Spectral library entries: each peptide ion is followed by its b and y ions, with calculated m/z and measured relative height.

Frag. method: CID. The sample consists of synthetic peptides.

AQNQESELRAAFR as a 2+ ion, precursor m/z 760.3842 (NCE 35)
1345.650|81 [b12]
1320.666|3 [y11]
1198.581|31 [b11]
1127.544|16 [b10]
1078.564|6 [y9]
1056.507|47 [b9]
949.521|44 [y8]
900.406|3 [b8]
862.489|6 [y7]
787.322|9 [b7]
733.447|100 [y6]
724.866|19 [y12++]
673.328|22 [b12++]
660.836|56 [y11++]
658.279|6 [b6]
620.363|9 [y5]
603.815|59 [y10++]
599.794|9 [b11++]
571.247|22 [b5]
564.276|6 [b10++]
539.786|12 [y9++]
528.757|3 [b9++]
475.264|94 [y8++]
464.262|84 [y4]
442.204|9 [b4]
431.748|3 [y7++]
393.224|22 [y3]
367.227|22 [y6++]
322.187|19 [y2]
314.146|6 [b3]

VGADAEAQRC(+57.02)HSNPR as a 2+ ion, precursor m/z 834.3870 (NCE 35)
1511.677|2 [y13]
1396.602|5 [b13]
1195.527|3 [b11]
1058.468|2 [b10]
1054.496|2 [y8]
898.438|4 [b9]
784.853|1 [y14++]
770.336|10 [y6]
756.342|3 [y13++]
747.331|2 [b14++]
720.823|4 [y12++]
698.805|3 [b13++]
663.310|100 [y11++]
641.783|1 [b12++]
610.306|6 [y5]
563.270|22 [y9++]
527.752|1 [y8++]
473.247|3 [y4]
386.215|2 [y3]
272.172|4 [y2]

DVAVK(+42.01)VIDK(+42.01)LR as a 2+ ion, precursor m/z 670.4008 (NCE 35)
1165.683|100 [b10]
1125.699|5 [y9]
1054.662|10 [y8]
1052.599|31 [b9]
955.594|56 [y7]
882.493|13 [b8]
785.488|46 [y6]
767.466|37 [b7]
686.420|46 [y5]
654.382|40 [b6]
573.336|52 [y4]
563.353|41 [y9++]
555.314|29 [b5]
527.835|26 [y8++]
526.803|1 [b9++]
478.300|5 [y7++]
458.309|21 [y3]
385.208|16 [b4]
288.203|19 [y2]
286.140|14 [b3]
215.103|5 [b2]

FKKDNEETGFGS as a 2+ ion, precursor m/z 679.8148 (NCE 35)
1196.558|7 [b10]
1083.459|37 [y10]
1049.490|20 [b9]
992.468|27 [b8]
955.364|2 [y9]
891.421|35 [b7]
840.337|7 [y8]
762.378|22 [b6]
726.294|2 [y7]
633.336|17 [b5]
627.293|91 [b11++]
606.281|60 [y11++]
598.783|100 [b10++]
597.251|23 [y6]
542.233|9 [y10++]
525.249|12 [b9++]
519.293|20 [b4]
496.738|5 [b8++]
468.209|14 [y5]
446.214|3 [b7++]
404.266|5 [b3]
381.693|1 [b6++]
367.161|7 [y4]
310.140|5 [y3]
276.171|15 [b2]